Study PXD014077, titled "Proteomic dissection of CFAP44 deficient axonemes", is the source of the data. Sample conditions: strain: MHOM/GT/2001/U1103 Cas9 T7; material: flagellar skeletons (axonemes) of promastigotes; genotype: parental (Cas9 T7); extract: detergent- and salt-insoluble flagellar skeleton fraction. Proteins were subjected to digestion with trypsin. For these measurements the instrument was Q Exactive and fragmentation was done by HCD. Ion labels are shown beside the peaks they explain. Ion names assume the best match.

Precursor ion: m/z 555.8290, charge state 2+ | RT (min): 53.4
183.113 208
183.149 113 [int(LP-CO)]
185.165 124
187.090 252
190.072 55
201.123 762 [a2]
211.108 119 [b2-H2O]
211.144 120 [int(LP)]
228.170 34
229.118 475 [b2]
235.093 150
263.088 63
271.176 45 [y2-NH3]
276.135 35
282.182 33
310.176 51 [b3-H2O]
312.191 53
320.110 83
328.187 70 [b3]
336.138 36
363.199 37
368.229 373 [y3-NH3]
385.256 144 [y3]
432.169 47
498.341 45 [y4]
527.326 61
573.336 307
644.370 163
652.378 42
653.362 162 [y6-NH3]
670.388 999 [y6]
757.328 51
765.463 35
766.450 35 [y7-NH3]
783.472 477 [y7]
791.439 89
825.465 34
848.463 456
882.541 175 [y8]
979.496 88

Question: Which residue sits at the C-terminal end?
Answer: Arginine [R].

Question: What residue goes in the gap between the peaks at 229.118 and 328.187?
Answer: Here the gap is 99.069, a match for valine (V) with its residue mass of 99.068.

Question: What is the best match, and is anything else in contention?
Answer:
1) EVVIN(deam)GLPLR 0.95

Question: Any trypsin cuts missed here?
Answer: It has none.

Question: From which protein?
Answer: EF-hand domain-containing protein (LMXM_08_1120, E9AMI2), residues 568 to 577.

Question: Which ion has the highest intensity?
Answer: m/z 670.388 is assigned as y6, that is, the last 6 residues (NGLPLR), charge 1+.

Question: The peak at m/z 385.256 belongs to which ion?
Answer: Identity of m/z 385.256: y3 - the last 3 residues (PLR), charge 1+.